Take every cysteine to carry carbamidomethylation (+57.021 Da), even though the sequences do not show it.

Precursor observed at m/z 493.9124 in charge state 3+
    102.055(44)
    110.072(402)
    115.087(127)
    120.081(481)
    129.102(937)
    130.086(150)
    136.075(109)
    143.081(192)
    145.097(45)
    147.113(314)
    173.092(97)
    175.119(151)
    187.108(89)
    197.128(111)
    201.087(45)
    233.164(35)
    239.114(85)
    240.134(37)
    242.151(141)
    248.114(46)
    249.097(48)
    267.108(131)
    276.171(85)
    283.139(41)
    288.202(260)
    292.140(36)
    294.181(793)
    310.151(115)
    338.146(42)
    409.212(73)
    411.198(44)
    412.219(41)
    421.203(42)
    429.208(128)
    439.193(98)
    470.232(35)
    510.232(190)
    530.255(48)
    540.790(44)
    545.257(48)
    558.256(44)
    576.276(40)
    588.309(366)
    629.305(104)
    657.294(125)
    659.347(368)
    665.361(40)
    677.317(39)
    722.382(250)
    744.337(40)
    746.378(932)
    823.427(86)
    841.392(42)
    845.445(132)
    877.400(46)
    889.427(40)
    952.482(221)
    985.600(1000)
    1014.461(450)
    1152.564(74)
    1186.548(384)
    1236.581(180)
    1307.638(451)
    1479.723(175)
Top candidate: ATHEAFTGGAKDFK
P(correct): 99%
Lower-ranked matches: none
Calculated mass: 1478.7154 Da
Share of listed intensity explained: 51%
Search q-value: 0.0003
Protein: Protein disulfide-isomerase (NEMVEDRAFT_v1g118540, A7SHH5)
Protein's organism: Nematostella vectensis
Neutral mass: 1478.715 Da
Order not fixed by the main ion series: G9-K11
Annotated peaks: 102.06 imm. E, 110.07 imm. H, 120.08 imm. F, 129.10 y1-18, 130.09 y1-17, 145.10 a2, 147.11 y1, 173.09 b2, 276.17 y2-18, 292.14 b3-18, 294.18 y2, 310.15 b3, 338.15 internal HEA, 409.21 y3, 411.20 a4, 412.22 y8^2, 439.19 b4, 470.23 y13^3, 510.23 b5, 629.31 a6, 657.29 b6, 665.36 y6, 722.38 y7, 823.43 y8, 952.48 y9-18, 1152.56 y11-18, 1186.55 b12, 1307.64 y12, 1479.72 precursor

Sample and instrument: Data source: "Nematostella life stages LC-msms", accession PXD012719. Material from Nematostella vectensis was analysed. The proteins underwent trypsin digestion. Instrument for these spectra: Q Exactive. Charge deconvolution was applied to those fragments whose charge was readable.